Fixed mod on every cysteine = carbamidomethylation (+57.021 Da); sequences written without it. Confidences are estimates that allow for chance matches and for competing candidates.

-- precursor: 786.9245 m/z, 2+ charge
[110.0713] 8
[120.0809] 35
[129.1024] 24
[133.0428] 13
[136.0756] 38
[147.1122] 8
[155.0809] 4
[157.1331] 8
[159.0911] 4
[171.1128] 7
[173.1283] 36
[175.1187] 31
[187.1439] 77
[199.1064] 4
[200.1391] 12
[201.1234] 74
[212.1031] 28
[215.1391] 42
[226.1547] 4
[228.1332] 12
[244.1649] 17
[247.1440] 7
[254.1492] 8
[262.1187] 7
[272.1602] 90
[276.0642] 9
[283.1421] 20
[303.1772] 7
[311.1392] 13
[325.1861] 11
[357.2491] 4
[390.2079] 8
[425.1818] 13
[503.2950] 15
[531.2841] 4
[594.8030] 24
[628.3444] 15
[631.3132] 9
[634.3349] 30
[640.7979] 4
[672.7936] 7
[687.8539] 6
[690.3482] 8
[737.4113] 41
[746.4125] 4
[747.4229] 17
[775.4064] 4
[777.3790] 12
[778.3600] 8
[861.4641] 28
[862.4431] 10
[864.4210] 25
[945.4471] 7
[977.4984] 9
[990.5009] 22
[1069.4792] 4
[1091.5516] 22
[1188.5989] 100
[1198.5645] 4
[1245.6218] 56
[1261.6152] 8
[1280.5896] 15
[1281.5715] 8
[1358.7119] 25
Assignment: TILGPTENIMSIQR
Certainty: 0.99
Close rivals: nothing close
Modified residues: none; Molecular formula: C67H117N19O22S; Monoisotopic mass: 1571.8341 Da; Precursor error: +0.2 ppm; Matched intensity: 52%; Cleavages seen: 11 of 13; Protein: Mitochondrial-processing peptidase subunit beta (DPMN_120797, A0A9D4JT09); Taxon: Dreissena polymorpha; Neutral mass: 1571.834 Da
Ion assignments:
- 1188.5989: y10
- 187.1439: a2
- 201.1234: int(SI)
- 1245.6218: y11
- 215.1391: b2
- 173.1283: int(SI-28)
- 175.1187: y1
- 634.3349: y5
- 861.4641: y7
- 1358.7119: y12
- 594.8030: y10^2
- 990.5009: y8
- 1091.5516: y9
- 747.4229: y6
- 503.2950: y4
- 228.1332: int(NI)
- 200.1391: int(NI-28)
- 303.1772: y2
- 171.1128: int(LG)
- 199.1064: int(PT)
- 155.0809: int(GP)

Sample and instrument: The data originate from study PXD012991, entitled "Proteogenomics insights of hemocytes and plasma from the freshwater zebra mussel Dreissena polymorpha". The sample originates from Dreissena polymorpha. Digested with trypsin. MS instrument: Q Exactive.